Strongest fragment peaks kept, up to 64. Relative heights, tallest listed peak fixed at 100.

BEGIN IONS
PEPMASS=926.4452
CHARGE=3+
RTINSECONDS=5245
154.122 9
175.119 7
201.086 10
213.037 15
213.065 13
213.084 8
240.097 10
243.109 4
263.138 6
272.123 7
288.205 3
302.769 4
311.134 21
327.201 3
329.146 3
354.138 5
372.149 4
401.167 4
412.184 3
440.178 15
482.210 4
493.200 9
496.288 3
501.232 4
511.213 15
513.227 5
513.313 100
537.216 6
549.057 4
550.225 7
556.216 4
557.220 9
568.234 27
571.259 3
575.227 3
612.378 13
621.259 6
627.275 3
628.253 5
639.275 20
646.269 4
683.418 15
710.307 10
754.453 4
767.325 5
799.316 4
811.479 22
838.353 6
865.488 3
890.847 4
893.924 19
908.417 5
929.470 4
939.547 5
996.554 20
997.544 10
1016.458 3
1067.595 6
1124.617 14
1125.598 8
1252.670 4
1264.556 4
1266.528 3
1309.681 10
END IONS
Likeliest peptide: QQAEAGAAGAGAGGGEGQGQGAGQGAAVPQLR
Confidence: 90%
Formula: C111H181N41O43
Mass error: -3.6 ppm
Share of listed intensity explained: 64%
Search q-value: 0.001
Measured neutral mass: 2776.314 Da
Residues the ladder does not order: Q1-Q18, P29-Q30
Ions assigned: y1 175.119, AE internal 201.086, b2-NH3 240.097, GQG internal 243.109, AEA internal 272.123, y2 288.205, b3-NH3 311.134, QAE internal 329.146, GEGQ internal 372.149, b4-NH3 440.178, y4-NH3 496.288, b5-NH3 511.213, y4 513.313, b6-NH3 568.234, y5 612.378, b7-NH3 639.275, y6 683.418, b8-NH3 710.307, y7 754.453, b9-NH3 767.325, y8 811.479, y9 939.547, y10 996.554, y11 1067.595, y12 1124.617, y13 1252.670, b16-NH3 1266.528, y14 1309.681

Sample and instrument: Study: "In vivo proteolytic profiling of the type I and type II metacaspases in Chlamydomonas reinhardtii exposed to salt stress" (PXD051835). Sample: Chlamydomonas reinhardtii. Recorded for this sample: material: cells; extract: N-terminal peptides enriched by strong cation exchange; mix: wild type (light label) and metacaspase mutant (heavy label). Cleaved with trypsin. The instrument in this experiment was Q Exactive HF; ions were fragmented by HCD.